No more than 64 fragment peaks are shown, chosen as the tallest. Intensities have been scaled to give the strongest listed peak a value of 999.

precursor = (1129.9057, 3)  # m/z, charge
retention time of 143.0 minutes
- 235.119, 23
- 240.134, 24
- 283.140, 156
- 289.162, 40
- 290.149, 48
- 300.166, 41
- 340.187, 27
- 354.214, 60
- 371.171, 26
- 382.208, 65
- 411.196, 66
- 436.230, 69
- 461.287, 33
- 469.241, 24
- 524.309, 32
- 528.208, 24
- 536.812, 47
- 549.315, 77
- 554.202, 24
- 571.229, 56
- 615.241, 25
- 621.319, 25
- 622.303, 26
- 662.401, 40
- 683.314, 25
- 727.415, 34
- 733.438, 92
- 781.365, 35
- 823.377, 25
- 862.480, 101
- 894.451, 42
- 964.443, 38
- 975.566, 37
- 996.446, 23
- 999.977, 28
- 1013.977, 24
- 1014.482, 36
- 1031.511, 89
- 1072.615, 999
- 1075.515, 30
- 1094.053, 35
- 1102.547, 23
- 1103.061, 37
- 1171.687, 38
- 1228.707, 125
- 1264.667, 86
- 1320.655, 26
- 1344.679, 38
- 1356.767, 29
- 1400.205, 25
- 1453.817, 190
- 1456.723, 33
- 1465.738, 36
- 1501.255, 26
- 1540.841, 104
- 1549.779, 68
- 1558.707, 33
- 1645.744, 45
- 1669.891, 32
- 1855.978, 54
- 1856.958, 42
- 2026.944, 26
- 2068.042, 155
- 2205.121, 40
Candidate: FAAPANQC(cam)PIIHPDWESPQGVPIEAIIFGGR
Chance of being right: 99%
Modified residues: carbamidomethylation on C8 | Calculated mass: 3386.6870 Da | Precursor error: +2.4 ppm | Explained intensity: 81% | Bond coverage: 22 of 30 | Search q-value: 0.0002 | From protein: Phosphoenolpyruvate carboxykinase [GTP] (pck-2, O02286) | Position in protein: 438-468 | Observed mass: 3386.695 Da
Identified fragments: 289.162 [y3], 436.230 [y4], 549.315 [y5], 662.401 [y6], 733.438 [y7], 862.480 [y8], 975.566 [y9], 1072.615 [y10], 536.812 [y10++], 1171.687 [y11], 1228.707 [y12], 1356.767 [y13], 1453.817 [y14], 727.415 [y14++], 1540.841 [y15], 1669.891 [y16], 1855.978 [y17], 2068.042 [y19], 2205.121 [y20], 1103.061 [y20++], 1264.667 [y23++], 1344.679 [y24++], 1465.738 [y26++], 1501.255 [y27++], 1549.779 [y28++], 290.149 [b3], 1320.655 [b12], 1094.053 [y20-H2O++], 1400.205 [y25-NH3++], 1456.723 [y26-H2O++], 683.314 [b7-NH3], 235.119 [internal-HP], 240.134 [internal-AAP], 283.140 [internal-PAN], 340.187 [internal-PIE], 382.208 [internal-PQGV], 411.196 [internal-PANQ], 461.287 [internal-PIIH], 524.309 [internal-PIEAI], 528.208 [internal-PDWE], 571.229 [internal-PANQC(cam)], 615.241 [internal-PDWES]

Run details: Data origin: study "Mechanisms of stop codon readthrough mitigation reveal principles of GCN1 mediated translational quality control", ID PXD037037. The study covers Caenorhabditis elegans and Homo sapiens. Digestion protease: trypsin. These are HCD spectra acquired on Q Exactive HF.